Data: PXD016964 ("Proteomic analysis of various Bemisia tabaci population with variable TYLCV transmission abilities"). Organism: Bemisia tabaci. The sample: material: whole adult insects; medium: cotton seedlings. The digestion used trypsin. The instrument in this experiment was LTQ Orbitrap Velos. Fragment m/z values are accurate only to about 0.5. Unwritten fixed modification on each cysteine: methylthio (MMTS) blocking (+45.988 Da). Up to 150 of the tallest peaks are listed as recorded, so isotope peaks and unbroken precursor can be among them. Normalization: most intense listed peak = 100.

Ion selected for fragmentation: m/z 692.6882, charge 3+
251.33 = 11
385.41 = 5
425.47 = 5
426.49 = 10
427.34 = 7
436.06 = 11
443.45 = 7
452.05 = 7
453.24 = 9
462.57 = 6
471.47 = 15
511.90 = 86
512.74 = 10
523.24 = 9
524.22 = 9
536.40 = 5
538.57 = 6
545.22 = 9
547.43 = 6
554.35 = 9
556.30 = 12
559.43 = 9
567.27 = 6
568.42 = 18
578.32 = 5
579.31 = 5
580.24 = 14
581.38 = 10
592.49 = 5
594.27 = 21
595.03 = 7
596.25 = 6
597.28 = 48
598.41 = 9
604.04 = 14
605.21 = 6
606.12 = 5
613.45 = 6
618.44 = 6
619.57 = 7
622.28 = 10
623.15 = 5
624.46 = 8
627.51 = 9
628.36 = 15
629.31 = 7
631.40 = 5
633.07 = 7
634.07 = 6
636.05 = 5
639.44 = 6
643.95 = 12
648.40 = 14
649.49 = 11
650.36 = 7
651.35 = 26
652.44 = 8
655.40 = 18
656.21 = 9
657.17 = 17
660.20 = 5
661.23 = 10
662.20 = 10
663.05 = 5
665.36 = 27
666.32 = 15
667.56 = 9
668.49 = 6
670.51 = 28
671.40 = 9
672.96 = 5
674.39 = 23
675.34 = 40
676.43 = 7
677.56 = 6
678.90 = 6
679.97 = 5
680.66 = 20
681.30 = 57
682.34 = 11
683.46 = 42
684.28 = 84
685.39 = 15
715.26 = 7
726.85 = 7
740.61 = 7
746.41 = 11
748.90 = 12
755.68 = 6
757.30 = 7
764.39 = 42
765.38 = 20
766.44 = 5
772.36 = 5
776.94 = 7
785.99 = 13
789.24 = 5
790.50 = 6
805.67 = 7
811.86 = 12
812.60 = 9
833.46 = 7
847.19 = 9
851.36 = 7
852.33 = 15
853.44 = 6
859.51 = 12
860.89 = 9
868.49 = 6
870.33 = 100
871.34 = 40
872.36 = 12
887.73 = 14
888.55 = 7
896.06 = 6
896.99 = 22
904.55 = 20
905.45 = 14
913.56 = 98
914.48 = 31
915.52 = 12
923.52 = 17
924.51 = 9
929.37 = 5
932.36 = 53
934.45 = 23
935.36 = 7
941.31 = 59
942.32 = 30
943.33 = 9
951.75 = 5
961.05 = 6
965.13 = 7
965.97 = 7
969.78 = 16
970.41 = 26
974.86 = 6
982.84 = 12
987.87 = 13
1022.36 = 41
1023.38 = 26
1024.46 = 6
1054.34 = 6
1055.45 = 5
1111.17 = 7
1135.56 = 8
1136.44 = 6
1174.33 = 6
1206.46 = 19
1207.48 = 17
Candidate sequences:
  HLSEIAISNGLAWSPDHTK (prob. 0.99)
Modified residues: none | Elemental formula: C92H142N26O29 | Precursor mass error: -0.4 ppm | Explained intensity: 40% | Bonds covered: 12 of 18 | From protein: Regucalcin (BEMITA_LOCUS8780, A0A9P0AGF3) | Precursor neutral mass: 2075.043 Da | Residues whose order the peaks leave open: S3-I5, P15-K19
Interpreted peaks:
511.90  b10++
556.30  y10++
559.43  b11-H2O++
568.42  b11++
580.24  b5 or y5-NH3
597.28  y5
598.41  y5 isotope
651.35  b6
652.44  b6 isotope
684.28  y6
685.39  y6 isotope
746.41  b7-H2O
748.90  y14++
764.39  b7
765.38  b7 isotope
833.46  b8-H2O
851.36  b8
852.33  y7-H2O
870.33  y7
871.34  y7 isotope
913.56  y17++
941.31  y8
942.32  y8 isotope
970.41  y18++
1022.36  b10
1023.38  b10 isotope
1135.56  b11
1136.44  b11 isotope